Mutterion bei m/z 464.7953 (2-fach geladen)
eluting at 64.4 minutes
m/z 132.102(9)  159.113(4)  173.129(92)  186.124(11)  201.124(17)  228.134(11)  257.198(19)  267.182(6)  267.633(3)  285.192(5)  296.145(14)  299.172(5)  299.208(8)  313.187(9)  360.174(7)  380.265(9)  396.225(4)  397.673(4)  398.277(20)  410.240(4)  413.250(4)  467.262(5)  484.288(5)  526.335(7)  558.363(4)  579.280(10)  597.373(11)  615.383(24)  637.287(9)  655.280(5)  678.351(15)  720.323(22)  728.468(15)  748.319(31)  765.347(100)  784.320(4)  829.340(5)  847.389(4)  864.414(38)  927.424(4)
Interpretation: SLIGKVQAL (80%); or VTLGQVAKL (20%)
Observed mass: 927.576 Da
Explained peaks (top candidate): 132.102 -> y1; 173.129 -> a2; 201.124 -> b2; 285.192 -> internal GKV; 299.172 -> internal VQA; 299.208 -> internal IGK; 313.187 -> y3-H2O; 398.277 -> internal IGKV; 413.250 -> internal GKVQ; 558.363 -> y5; 615.383 -> y6; 728.468 -> y7

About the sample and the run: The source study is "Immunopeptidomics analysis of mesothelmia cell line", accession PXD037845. This one is from Homo sapiens. Protease digestion: not performed. Tandem mass spectra were obtained on Orbitrap Fusion.